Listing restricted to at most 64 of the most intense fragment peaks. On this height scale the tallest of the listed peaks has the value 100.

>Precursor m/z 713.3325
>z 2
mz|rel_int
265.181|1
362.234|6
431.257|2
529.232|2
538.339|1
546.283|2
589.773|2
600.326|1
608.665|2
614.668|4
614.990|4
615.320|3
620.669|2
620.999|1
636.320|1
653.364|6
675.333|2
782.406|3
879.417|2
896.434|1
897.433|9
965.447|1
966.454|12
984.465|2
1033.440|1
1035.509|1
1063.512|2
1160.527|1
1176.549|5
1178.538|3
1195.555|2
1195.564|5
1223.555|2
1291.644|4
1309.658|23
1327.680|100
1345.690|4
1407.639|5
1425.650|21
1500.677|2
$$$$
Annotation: 265.181 is y2 +NK[+4.0251]; 362.234 is y3 +P; 529.232 is y4 +S[+79.9663]; 538.339 is b4; 653.364 is b5 +D; 782.406 is b6 +E; 897.433 is b7 +D; 431.257 is y4-H3PO4; 546.283 is y5-H3PO4; 675.333 is y6-H3PO4; 1033.440 is y9-H3PO4; 1195.555 is y10-H3PO4; 879.417 is b7-H2O; 966.454 is b8-H3PO4; 1063.512 is b9-H3PO4; 1425.650 is precursor
Top candidate: K[+4.0251]R[+6.0201]NEDEDS[+79.9663]PNK[+4.0251]
Confidence: high, 99%
Share of listed intensity explained: 29%
Bonds covered: 6 of 10
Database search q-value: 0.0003
Protein's organism: Homo sapiens
Precursor neutral mass: 1424.650 Da

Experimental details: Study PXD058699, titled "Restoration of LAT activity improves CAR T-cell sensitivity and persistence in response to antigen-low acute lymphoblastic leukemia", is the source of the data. Sample origin: Homo sapiens. enzyme=trypsin. The measurements were made on Q Exactive HF-X. Charge deconvolution was applied to those fragments whose charge was readable.